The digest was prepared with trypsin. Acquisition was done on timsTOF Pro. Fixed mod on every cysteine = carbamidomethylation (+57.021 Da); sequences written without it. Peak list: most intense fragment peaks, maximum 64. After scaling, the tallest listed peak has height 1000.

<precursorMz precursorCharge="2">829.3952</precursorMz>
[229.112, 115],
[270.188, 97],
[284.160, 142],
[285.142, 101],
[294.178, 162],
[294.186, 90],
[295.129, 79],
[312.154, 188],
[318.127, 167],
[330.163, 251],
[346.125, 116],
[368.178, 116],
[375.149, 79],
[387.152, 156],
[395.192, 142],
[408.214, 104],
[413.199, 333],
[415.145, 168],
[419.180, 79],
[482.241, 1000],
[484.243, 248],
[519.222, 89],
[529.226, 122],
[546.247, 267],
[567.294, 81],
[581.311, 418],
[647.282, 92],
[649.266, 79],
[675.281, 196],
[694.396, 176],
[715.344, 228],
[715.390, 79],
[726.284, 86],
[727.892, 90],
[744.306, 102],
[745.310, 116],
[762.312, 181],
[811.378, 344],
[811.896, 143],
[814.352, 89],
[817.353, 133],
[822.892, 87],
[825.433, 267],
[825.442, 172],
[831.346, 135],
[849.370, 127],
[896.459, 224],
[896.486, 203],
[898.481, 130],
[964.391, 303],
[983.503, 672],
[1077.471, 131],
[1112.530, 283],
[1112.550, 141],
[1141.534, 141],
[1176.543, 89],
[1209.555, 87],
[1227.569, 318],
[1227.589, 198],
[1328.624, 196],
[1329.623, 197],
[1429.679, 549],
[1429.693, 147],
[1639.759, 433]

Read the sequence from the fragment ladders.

Taking the precursor at m/z 829.3952 with its charge of 2+, we get a neutral mass of 1656.776 Da.

Beginning at water plus a proton (19.018), read the y ions from the C-terminus:
y2 294.178: +275.160 = a gap (could be F + K, in either order)
y4 482.241: +188.063 = a gap (could be G + M, or S + T, in either order)
y5 581.311: +99.070 = V
y6 694.396: +113.085 = L/I
y7 825.433: +131.037 = M
y8 896.486: +71.053 = A
y9 983.503: +87.017 = S
y10 1112.550: +129.047 = E
y11 1227.569: +115.019 = D
y12 1328.624: +101.055 = T
y13 1429.679: +101.055 = T
Last y -> MH+ (whole peptide): 228.10 = a gap (could be D + L/I, or E + V, or M + P, or N + N, in either order)

b ladder, read from the N-terminal end, beginning with a proton (1.007):
b ion 330.163: +329.156 = a gap that this step does not resolve
b ion 546.247: +216.084 = a gap (could be D + T, or E + S, in either order)
b ion 675.281: +129.034 = E
b ion 762.312: +87.031 = S
b ion 964.391: +202.079 = a gap (could be A + M, or T + T, in either order)
b ion 1077.471: +113.080 = L/I
b ion 1176.543: +99.072 = V

These singly charged ions give only part of the sequence: [228.10 Da]TTDESAMLV[188.063 Da][275.160 Da]. I and L are not distinguished.

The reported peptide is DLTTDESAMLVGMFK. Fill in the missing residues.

The gap of 228.10 is DL, calculated 228.111.
The gap of 188.063 is GM, calculated 188.062.
The gap of 275.160 is FK, calculated 275.163.
Its calculated mass is 1656.774 Da, and the precursor gives 1656.776.

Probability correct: 99%
Assigned peaks:
294.178,y2
312.154,b3-H2O
318.127,internal TTD
330.163,b3
346.125,internal TDE
413.199,b4-H2O
482.241,y4
546.247,b5
581.311,y5
675.281,b6
694.396,y6
715.344,y13 2+
744.306,b7-H2O
762.312,b7
825.433,y7
896.486,y8
964.391,b9
983.503,y9
1077.471,b10
1112.550,y10
1176.543,b11
1209.555,y11-H2O
1227.569,y11
1328.624,y12
1329.623,y12 isotope
1429.679,y13